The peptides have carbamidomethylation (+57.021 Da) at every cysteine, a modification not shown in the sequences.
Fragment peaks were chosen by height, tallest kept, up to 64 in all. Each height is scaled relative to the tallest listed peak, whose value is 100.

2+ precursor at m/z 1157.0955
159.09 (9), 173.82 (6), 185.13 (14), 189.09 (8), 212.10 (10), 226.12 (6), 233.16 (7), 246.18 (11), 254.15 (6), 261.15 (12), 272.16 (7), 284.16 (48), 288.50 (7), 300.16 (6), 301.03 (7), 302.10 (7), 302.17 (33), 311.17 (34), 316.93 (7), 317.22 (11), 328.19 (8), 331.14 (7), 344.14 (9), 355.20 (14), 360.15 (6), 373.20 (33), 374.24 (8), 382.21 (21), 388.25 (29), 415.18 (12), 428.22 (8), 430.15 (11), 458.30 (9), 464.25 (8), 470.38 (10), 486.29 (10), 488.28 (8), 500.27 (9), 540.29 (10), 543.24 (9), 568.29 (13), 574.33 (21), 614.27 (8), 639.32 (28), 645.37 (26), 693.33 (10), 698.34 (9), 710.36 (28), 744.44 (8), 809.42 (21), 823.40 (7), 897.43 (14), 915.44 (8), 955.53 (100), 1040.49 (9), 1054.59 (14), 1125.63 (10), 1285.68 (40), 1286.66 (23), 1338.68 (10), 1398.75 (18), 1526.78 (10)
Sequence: TSLALDDAQICAVPNVAWAAVK
How sure: 99%
Molecular formula: C102H165N27O32S
Calculated mass: 2312.1835 Da
Error: -3.0 ppm
Cleavages seen: 15 of 21
From protein: Uncharacterized protein (NITMOv2_4221, A0A0K2GI29)
Location: 40-61
Organism: Nitrospira moscoviensis
Precursor neutral mass: 2312.176 Da
Order not fixed by the main ion series: T1-S2, D6-Q9, P14-N15, V21-K22
Explained peaks:
159.09 9 Imm-W
173.82 6 ?
185.13 14 int LA
189.09 8 b2
212.10 10 int PN
226.12 6 ?
233.16 7 ?
246.18 11 y2
254.15 6 int SLA-H2O
261.15 12 ?
272.16 7 int SLA
284.16 48 b3-H2O
288.50 7 ?
300.16 6 int ALD
301.03 7 ?
302.10 7 int DDA
302.17 33 b3
311.17 34 int VPN
316.93 7 ?
317.22 11 y3
328.19 8 ?
331.14 7 int CAV
344.14 9 int LDD
355.20 14 b4-H2O
360.15 6 ?
373.20 33 b4
374.24 8 ?
382.21 21 int AVPN
388.25 29 y4
415.18 12 int ALDD
428.22 8 ?
430.15 11 int DDAQ
458.30 9 a5
464.25 8 ?
470.38 10 ?
486.29 10 b5
488.28 8 ?
500.27 9 ?
540.29 10 ?
543.24 9 ?
568.29 13 int PNVAW
574.33 21 y5
614.27 8 ?
639.32 28 int PNVAWA
645.37 26 y6
693.33 10 ?
698.34 9 ?
710.36 28 ?
744.44 8 y7
809.42 21 ?
823.40 7 ?
897.43 14 b9-H2O
915.44 8 b9
955.53 100 y9
1040.49 9 ?
1054.59 14 y10
1125.63 10 y11
1285.68 40 y12
1286.66 23 ?
1338.68 10 ?
1398.75 18 y13
1526.78 10 ?

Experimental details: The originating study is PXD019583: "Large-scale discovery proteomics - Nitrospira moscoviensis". Origin (species): Nitrospira moscoviensis. Conditions of this sample: run type: fraction series; strain: M-1; genome: NZ_CP011801.1; material: cells; medium: NOB mineral salts medium with nitrite; setting: membrane bioreactor, steady state; extract: soluble protein fraction, high pH reversed-phase fractionated; fraction: high pH fraction 6. The enzyme used for digestion was trypsin. The data come from Q Exactive.